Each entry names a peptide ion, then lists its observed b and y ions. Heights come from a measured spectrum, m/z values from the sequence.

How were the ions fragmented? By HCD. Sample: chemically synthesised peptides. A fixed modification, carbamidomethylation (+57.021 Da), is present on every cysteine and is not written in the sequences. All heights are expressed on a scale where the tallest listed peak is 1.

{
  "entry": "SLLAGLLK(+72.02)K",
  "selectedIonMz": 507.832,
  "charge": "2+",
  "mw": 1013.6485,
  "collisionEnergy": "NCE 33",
  "mz": [147.113,201.123,314.207,347.229,385.245,442.266,460.313,555.350,573.397,630.419,668.434,701.456,814.540],
  "intensity": [0.13,1.00,0.41,0.53,0.02,0.05,0.28,0.13,0.11,0.76,0.04,0.94,0.70],
  "annotation": ["y1","b2","b3","y2","b4","b5","y3","b6","y4","y5","b7","y6","y7"]
}

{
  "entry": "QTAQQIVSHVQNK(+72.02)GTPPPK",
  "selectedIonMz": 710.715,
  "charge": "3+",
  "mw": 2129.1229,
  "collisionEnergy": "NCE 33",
  "mz": [147.113,230.114,244.166,301.151,341.218,429.209,438.271,539.319,596.340,637.846,681.362,730.896,787.438,796.456,851.468,910.499,915.497,951.016,1038.558,1137.626,1274.685,1361.717,1460.786],
  "intensity": [0.09,0.11,0.17,0.13,0.42,0.06,1.00,0.03,0.08,0.06,0.16,0.14,0.11,0.03,0.09,0.10,0.03,0.08,0.14,0.13,0.07,0.07,0.03],
  "annotation": ["y1","b2","y2","b3","y3","b4","y4","y5","y6","y11++","y12++","y13++","y14++","y7","y15++","y8","y16++","y17++","y9","y10","y11","y12","y13"]
}

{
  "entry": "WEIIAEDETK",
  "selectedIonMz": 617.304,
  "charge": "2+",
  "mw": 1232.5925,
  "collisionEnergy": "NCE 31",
  "mz": [147.113,248.160,316.129,377.203,403.201,429.213,459.743,492.230,613.334,621.273,692.310,805.394,918.478,986.447,1047.520],
  "intensity": [0.32,0.17,1.00,0.14,0.04,0.15,0.01,0.20,0.01,0.19,0.59,0.65,0.66,0.01,0.52],
  "annotation": ["y1","y2","b2","y3","y7++","b3","y8++","y4","b5","y5","y6","y7","y8","b8","y9"]
}

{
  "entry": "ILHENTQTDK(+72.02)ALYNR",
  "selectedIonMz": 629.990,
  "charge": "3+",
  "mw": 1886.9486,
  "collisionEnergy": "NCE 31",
  "mz": [175.119,227.175,247.142,283.158,289.162,304.164,354.687,364.234,418.735,452.225,476.248,493.277,526.754,565.309,607.320,626.812,636.346,641.325,662.331,698.347,708.367,831.398,836.462,937.474,951.489,1052.537,1252.617,1323.654],
  "intensity": [0.25,0.03,0.01,0.04,0.18,0.01,0.09,0.16,0.08,0.82,0.02,0.07,0.01,0.79,0.10,0.03,1.00,0.01,0.03,0.01,0.08,0.01,0.42,0.05,0.20,0.42,0.04,0.02],
  "annotation": ["y1","b2","b4++","y4++","y2","b5++","b6++","b3","y6++","y3","y7++","b4","b9++","y4","b5","b10++","y5","y10++","b11++","y11++","b6","y13++","y6","b8","y7","y8","b10","b11"]
}

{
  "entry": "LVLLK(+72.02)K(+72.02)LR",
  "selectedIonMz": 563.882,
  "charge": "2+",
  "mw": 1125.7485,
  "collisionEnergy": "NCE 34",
  "mz": [175.119,213.160,288.203,326.244,344.721,401.263,457.805,488.319,688.435,801.519,914.603,1013.672],
  "intensity": [0.66,0.39,0.26,0.12,0.06,0.08,0.07,0.20,0.56,0.58,1.00,0.06],
  "annotation": ["y1","b2","y2","b3","y4++","y5++","y6++","y3","y4","y5","y6","y7"]
}

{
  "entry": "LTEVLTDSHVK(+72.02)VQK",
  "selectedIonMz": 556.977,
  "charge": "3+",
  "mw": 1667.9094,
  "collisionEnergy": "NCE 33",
  "mz": [147.113,215.139,275.171,344.182,374.240,405.745,443.250,449.261,506.775,548.288,557.299,574.356,613.841,663.375,673.424,727.896,778.420,810.483,897.515,996.500,1012.542,1095.568,1113.590,1226.674,1325.742],
  "intensity": [0.58,0.74,0.33,0.16,0.26,0.15,0.10,0.32,0.18,0.10,0.86,0.56,1.00,0.46,0.39,0.33,0.17,0.25,0.34,0.34,0.54,0.10,0.89,0.40,0.08],
  "annotation": ["y1","b2","y2","b3","y3","y6++","b4","y7++","y8++","b10++","y9++","y4","y10++","y11++","y5","y12++","y13++","y6","y7","b9","y8","b10","y9","y10","y11"]
}

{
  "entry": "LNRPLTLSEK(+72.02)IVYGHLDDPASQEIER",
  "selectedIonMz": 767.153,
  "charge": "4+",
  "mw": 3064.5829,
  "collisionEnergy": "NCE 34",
  "mz": [175.119,228.134,304.162,348.214,384.235,404.756,417.246,448.272,465.238,546.288,594.372,612.851,669.393,674.347,695.420,705.336,718.927,733.847,761.379,808.504,815.379,832.416,864.913,895.536,897.499,921.455,929.469,954.041,1011.555,1021.513,1024.579,1044.496,1069.068,1086.034,1117.594,1129.550,1153.113,1159.523,1224.695,1272.607,1337.779,1409.666,1436.847,1466.687,1599.911,1629.750,1656.932,1728.819],
  "intensity": [0.27,0.19,0.12,0.04,0.17,0.04,0.23,0.05,0.09,0.34,0.11,0.17,0.04,0.23,0.26,0.19,0.02,0.15,0.65,0.30,0.32,0.17,0.38,0.17,0.06,0.29,1.00,0.03,0.06,0.16,0.41,0.19,0.54,0.03,0.02,0.07,0.05,0.38,0.30,0.34,0.09,0.05,0.07,0.12,0.04,0.04,0.05,0.02],
  "annotation": ["y1","b2","y2","b6++","b3","b7++","y3","b8++","y8++","y4","b5","b10++","b11++","y5","b6","y12++","b12++","y13++","y6","b7","y14++","y7","y15++","b8","b15++","y16++","y8","b16++","b17++","y17++","b9","y9","b18++","y18++","b19++","y19++","b20++","y10","b10","y11","b11","y12","b12","y13","b13","y14","b14","y15"]
}

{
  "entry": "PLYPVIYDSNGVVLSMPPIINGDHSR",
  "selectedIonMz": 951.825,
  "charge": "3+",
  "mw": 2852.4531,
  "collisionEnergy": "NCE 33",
  "mz": [175.119,211.144,262.151,374.207,399.210,399.696,471.260,504.765,514.237,553.291,570.329,571.258,683.413,685.301,798.385,846.476,911.469,961.503,1008.522,1048.535,1105.575,1162.578,1219.599,1236.615,1318.668,1323.647,1417.736,1436.731,1535.800],
  "intensity": [0.06,0.28,0.02,0.17,0.27,0.01,0.03,0.08,0.01,0.45,0.09,0.03,0.18,0.10,0.10,0.07,0.05,0.05,0.25,0.03,1.00,0.01,0.15,0.09,0.08,0.16,0.04,0.10,0.05],
  "annotation": ["y1","b2","y2","b3","y3","y7++","b4","y9++","y4","y10++","b5","y5","b6","y6","y7","b7","y8","b8","y9","b9","y10","b10","b11","y11","b12","y12","b13","y13","y14"]
}

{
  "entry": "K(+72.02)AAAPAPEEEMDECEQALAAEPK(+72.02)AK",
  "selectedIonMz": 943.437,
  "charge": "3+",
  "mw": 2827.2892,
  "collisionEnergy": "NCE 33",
  "mz": [147.113,218.150,272.160,343.198,414.235,418.266,469.235,511.287,515.319,533.756,582.325,599.276,644.361,715.398,786.436,808.420,899.520,937.463,970.557,1066.505,1098.615,1197.546,1227.658,1312.573,1441.615],
  "intensity": [0.05,0.05,0.12,0.56,0.33,0.08,0.02,0.07,1.00,0.01,0.35,0.01,0.14,0.33,0.51,0.05,0.33,0.05,0.17,0.10,0.05,0.06,0.03,0.04,0.07],
  "annotation": ["y1","y2","b2","b3","b4","y3","b9++","b5","y4","b10++","b6","b11++","y5","y6","y7","b8","y8","b9","y9","b10","y10","b11","y11","b12","b13"]
}

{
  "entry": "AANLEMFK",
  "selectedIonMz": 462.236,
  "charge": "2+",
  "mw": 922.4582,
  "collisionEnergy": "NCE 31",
  "mz": [143.081,147.113,257.124,294.181,370.208,391.199,425.222,554.264,667.348,777.360,781.391,852.428],
  "intensity": [0.96,0.51,0.22,0.48,0.04,0.02,0.41,0.42,0.36,0.01,1.00,0.35],
  "annotation": ["b2","y1","b3","y2","b4","y6++","y3","y4","y5","b7","y6","y7"]
}

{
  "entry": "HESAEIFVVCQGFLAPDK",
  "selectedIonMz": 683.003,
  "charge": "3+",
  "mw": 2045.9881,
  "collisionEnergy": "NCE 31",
  "mz": [147.113,180.100,262.140,267.109,359.193,374.205,407.690,425.178,430.230,457.224,506.759,518.250,543.314,554.221,567.784,586.774,667.305,679.314,690.382,747.395,747.404,809.390,814.373,844.909,875.462,913.441,1012.510,1035.493,1134.561,1233.630,1300.599,1357.620,1504.689],
  "intensity": [0.29,0.01,0.16,0.11,1.00,0.01,0.11,0.07,0.47,0.17,0.03,0.06,0.13,0.25,0.02,0.02,0.62,0.12,0.08,0.28,0.28,0.01,0.79,0.03,0.11,0.43,0.19,0.21,0.17,0.02,0.01,0.04,0.02],
  "annotation": ["y1","y3++","y2","b2","y3","y7++","b7++","b4","y4","b8++","b9++","y9++","y5","b5","y10++","b10++","b6","b12++","y6","y13++","y7","b14++","b7","b15++","y8","b8","b9","y9","y10","y11","b11","b12","b13"]
}

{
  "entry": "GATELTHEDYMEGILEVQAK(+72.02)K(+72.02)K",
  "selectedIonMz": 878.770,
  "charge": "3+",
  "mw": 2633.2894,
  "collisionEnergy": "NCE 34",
  "mz": [147.113,347.229,472.240,547.345,618.382,710.347,746.441,839.389,845.509,954.416,974.552,1087.636,1117.480,1248.520,1377.563,1434.584,1547.668],
  "intensity": [0.37,0.69,0.08,0.52,0.72,0.13,0.37,0.24,0.81,0.47,0.84,0.74,0.66,0.33,0.17,1.00,0.24],
  "annotation": ["y1","y2","b5","y3","y4","b7","y5","b8","y6","b9","y7","y8","b10","b11","b12","b13","b14"]
}